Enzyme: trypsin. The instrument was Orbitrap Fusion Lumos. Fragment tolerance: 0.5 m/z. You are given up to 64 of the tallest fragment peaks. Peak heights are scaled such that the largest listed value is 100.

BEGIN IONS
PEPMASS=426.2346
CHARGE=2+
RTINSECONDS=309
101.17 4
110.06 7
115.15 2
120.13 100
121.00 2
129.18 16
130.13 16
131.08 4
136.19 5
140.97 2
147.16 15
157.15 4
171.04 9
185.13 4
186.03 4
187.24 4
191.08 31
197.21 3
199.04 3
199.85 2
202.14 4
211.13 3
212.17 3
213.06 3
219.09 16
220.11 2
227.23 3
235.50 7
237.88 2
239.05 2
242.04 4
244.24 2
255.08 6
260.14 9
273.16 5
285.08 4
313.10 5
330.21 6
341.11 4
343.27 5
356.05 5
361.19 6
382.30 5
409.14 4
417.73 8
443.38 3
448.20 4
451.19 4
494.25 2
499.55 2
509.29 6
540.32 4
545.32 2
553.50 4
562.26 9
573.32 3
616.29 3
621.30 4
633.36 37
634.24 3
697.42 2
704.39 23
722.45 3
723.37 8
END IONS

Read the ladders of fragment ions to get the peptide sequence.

The precursor, m/z 426.2346 with charge state 2+, has neutral mass 850.455 Da.

The y ladder begins at 19.018 (water plus a proton) and is read from the C-terminus:
y1 147.16: +128.14 = K/Q
y2 260.14: +112.98 = L/I
y3 361.19: +101.05 = T
y4 448.20: +87.01 = S
y5 562.26: +114.06 = N
y6 633.36: +71.10 = A
y7 704.39: +71.03 = A
MH+ - last y ion: 147.07 = F

The peptide in the match is FAANSTLK, at 850.455 Da by calculation. Telling L from I or K from Q takes more than these masses.

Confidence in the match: confident
Fragment annotation: y1-H2O (129.18) | y1 (147.16) | a2 (191.08) | b2 (219.09) | y2 (260.14) | y3 (361.19) | y4 (448.20) | y5-NH3 (545.32) | y5 (562.26) | y6-NH3 (616.29) | y6 (633.36) | y6 13C (634.24) | y7 (704.39)